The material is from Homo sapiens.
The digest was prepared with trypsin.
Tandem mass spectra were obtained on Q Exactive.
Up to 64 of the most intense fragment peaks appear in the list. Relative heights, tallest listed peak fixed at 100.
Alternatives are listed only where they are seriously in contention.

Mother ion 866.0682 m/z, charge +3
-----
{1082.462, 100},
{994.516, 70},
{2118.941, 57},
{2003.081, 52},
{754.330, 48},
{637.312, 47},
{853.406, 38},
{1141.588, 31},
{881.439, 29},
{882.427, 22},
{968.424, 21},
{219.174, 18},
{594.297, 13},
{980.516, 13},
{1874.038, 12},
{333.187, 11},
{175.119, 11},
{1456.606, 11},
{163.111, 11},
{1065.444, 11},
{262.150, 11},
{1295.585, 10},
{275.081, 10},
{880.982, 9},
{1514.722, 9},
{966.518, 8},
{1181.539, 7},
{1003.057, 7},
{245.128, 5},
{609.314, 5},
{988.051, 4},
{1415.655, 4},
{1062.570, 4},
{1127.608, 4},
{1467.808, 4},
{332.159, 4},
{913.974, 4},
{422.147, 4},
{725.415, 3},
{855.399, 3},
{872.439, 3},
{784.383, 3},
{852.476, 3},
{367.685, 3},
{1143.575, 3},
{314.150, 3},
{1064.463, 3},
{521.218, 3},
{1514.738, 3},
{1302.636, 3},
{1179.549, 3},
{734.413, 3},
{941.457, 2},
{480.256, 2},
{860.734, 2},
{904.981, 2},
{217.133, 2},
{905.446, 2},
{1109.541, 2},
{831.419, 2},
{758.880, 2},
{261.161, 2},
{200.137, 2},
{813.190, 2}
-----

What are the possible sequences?
RFTTMPFLFC[+57.0215]NVNDVC[+57.0215]NFASR
Match probability: 0.99

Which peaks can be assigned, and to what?
175.119 y1, 245.128 y2-NH3, 261.161 int(FL), 262.150 y2, 275.081 int(C[+57.0215]N), 333.187 y3, 367.685 b6²⁺, 422.147 int(FC[+57.0215]N), 480.256 y4, 521.218 int(FC[+57.0215]NV), 594.297 y5, 609.314 a5, 637.312 b5, 754.330 y6, 853.406 y7, 881.439 b7, 966.518 a8, 968.424 y8, 994.516 b8, 1064.463 y9-H2O, 1065.444 y9-NH3, 1082.462 y9, 1141.588 b9, 1181.539 y10, 1295.585 y11, 1415.655 b11, 1514.722 b12